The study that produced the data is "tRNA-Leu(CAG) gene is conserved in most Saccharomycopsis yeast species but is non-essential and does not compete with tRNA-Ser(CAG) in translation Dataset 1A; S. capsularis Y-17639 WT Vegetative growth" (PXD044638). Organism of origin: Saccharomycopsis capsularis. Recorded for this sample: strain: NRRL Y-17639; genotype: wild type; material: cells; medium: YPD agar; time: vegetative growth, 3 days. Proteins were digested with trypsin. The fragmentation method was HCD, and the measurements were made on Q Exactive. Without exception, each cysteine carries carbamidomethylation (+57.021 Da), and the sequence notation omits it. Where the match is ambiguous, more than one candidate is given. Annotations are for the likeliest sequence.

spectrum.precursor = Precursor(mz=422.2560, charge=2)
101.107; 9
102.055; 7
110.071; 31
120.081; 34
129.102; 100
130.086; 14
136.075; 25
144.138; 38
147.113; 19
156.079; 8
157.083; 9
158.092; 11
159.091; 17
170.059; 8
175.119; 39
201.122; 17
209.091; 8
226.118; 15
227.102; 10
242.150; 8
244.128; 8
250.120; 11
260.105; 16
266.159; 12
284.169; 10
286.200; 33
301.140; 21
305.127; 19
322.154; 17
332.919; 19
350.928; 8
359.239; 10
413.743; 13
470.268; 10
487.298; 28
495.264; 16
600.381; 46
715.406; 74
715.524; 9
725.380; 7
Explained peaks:
175.119: y1
359.239: y3
487.298: y4
600.381: y5
715.406: y6
244.128: b2
158.092: y1-NH3
470.268: y4-NH3
226.118: b2-H2O
227.102: b2-NH3
101.107: a1
413.743: prec-NH3++
Peptide call: KDLQLAR (prob. 35%); else KDIQIAR (prob. 30%); else KDIQLAR (prob. 30%)
Leucine and isoleucine cannot be told apart here.
Neutral mass: 842.497 Da